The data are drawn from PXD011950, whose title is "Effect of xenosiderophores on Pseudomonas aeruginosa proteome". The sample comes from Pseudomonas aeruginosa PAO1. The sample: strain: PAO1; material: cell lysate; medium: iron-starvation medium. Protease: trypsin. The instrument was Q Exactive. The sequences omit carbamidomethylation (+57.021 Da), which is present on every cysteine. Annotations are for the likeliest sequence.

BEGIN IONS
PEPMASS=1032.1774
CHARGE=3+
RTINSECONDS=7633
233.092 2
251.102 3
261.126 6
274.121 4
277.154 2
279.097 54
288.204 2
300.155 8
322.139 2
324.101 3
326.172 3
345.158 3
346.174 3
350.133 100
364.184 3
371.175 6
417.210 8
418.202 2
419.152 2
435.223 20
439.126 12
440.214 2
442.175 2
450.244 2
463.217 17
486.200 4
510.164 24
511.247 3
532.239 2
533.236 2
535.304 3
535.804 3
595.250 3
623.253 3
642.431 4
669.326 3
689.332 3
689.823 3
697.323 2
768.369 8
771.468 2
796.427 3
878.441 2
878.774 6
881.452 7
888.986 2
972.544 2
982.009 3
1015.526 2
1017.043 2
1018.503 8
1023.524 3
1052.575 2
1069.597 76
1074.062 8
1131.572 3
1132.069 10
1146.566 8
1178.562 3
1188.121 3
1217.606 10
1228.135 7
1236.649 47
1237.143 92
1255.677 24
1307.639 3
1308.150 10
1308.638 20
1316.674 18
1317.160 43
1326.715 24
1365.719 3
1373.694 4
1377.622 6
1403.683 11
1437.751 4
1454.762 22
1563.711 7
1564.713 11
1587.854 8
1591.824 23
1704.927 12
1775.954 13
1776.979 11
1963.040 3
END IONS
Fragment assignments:
y2: 288.204
y5: 642.431
y6: 771.468
y8: 972.544
y9: 1069.597
y9^2: 535.304
y10: 1255.677
y11: 1326.715
y12: 1454.762
y13: 1591.824
y13^2: 796.427
y14: 1704.927
y15: 1775.954
y17^2: 1017.043
y18^2: 1074.062
y19^2: 1131.572
y20^2: 1188.121
y21^2: 1236.649
y22^2: 1316.674
b2: 279.097
b3: 350.133
b4: 463.217
b5: 623.253
y9-NH3: 1052.575
y12-NH3: 1437.751
y21-NH3^2: 1228.135
y22-H2O^2: 1307.639
y22-NH3^2: 1308.150
a2: 251.102
a3: 322.139
a4: 435.223
a5: 595.250
internal-IC: 274.121
internal-DAI: 300.155
internal-PLD: 326.172
internal-AIC: 345.158
internal-ICP: 371.175
internal-PLDN: 440.214
internal-ALHQ: 450.244
internal-CPLD: 486.200
internal-PLDNA: 511.247
y9^2 13C: 535.804
y21^2 13C: 1237.143
Best hit: YDAICPLDNAWALHQAWPNSELQIIR (99%)
PTMs: only the fixed ones
Chemical formula: C140H208N38O40S
Calculated monoisotopic mass: 3093.5131 Da
Precursor mass error: -0.9 ppm
Matched intensity: 70%
From protein: Proline iminopeptidase (PA5080, Q9HUA3)
Residues: 264-289
Observed mass: 3093.510 Da
Order not shown by the fragments: Y1-D2, A10-W11, N19-S20, L22-I24, I25-R26